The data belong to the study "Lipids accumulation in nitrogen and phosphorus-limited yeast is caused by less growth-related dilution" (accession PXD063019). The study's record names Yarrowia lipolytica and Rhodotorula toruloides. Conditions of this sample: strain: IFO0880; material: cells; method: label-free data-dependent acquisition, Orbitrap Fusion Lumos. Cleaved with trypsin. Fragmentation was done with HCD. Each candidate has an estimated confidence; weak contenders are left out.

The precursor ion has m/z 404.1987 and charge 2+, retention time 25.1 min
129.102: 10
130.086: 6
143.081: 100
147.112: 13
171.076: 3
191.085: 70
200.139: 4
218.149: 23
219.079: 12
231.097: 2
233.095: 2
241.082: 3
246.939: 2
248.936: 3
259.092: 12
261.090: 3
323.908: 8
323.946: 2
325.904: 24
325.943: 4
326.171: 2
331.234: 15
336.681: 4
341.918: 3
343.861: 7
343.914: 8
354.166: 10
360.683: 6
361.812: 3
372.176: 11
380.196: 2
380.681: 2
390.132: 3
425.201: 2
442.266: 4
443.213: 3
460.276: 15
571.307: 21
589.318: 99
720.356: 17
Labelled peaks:
ion	m/z
y1	147.112
y2	218.149
y3	331.234
y4	460.276
y5	589.318
y6	720.356
y6++	360.683
b2	219.079
y1-H2O	129.102
y1-NH3	130.086
y2-H2O	200.139
y4-H2O	442.266
y5-H2O	571.307
a2	191.085
internal EE-CO	231.097
internal ME-CO	233.095
internal EE-H2O	241.082
internal EE	259.092
internal ME	261.090
internal EEL-H2O	354.166
internal EEL	372.176
internal MEE	390.132
internal EELA	443.213
Best hit: SMEELAK
Conf.: confident
Elemental formula: C33H58N8O13S; Monoisotopic mass: 806.3844 Da; Intensity explained: 67%; Backbone bonds with an ion: 6 of 6; Observed mass: 806.383 Da